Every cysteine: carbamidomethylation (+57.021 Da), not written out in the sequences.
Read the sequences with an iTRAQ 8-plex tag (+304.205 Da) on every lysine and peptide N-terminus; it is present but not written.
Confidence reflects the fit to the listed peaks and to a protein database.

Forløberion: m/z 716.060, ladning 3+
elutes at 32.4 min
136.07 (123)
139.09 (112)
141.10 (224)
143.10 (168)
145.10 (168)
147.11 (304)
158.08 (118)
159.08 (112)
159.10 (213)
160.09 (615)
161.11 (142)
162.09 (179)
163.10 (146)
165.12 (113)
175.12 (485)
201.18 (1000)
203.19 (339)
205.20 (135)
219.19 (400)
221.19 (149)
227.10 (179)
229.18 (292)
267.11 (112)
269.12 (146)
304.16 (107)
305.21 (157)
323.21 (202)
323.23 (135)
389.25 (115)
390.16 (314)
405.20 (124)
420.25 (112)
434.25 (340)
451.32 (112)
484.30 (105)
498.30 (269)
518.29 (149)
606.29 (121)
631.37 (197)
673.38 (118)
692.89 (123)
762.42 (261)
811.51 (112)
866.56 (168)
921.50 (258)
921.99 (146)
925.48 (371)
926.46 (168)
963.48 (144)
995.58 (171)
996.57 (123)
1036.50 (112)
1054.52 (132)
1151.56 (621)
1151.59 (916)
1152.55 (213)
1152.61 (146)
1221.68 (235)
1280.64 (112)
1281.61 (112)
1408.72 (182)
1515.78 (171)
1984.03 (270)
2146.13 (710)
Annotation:
175.12: y1
304.16: y2
405.20: y3
518.29: y4
631.37: y5
762.42: y6
925.48: y7
1054.52: y8
1151.56: y9
1280.64: y10
434.25: b1
866.56: b2
995.58: b3
498.30: b3++
1221.68: b5
692.89: b6++
1515.78: b7
921.99: b10++
1036.50: y8-H2O
390.16: internal PEY
136.07: immonium Y
ID: EKEPEYMLLTER
Estimated probability: 99%
Elemental formula: C81[13C]14H156N22[15N]2O29S
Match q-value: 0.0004
Source protein: Double-stranded RNA-binding protein Staufen homolog 1 (Stau1, Q9Z108)
Residues: 210-221
Taxon: Mus musculus
Precursor neutral mass: 2145.158 Da

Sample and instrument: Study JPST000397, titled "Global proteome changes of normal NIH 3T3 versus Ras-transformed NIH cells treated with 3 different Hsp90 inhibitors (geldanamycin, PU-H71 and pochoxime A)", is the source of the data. Taxonomy: Mus musculus. Conditions of this sample: material: cultured fibroblast cells; time: 24 h treatment; medium: DMEM with 10% fetal bovine serum; mixed in run: normal NIH-3T3 and Ras-transformed NIH-3T3 cells treated with vehicle (DMSO), geldanamycin, PU-H71 or pochoxime A. The peptides result from digestion with trypsin. Acquisition was done on TripleTOF 5600.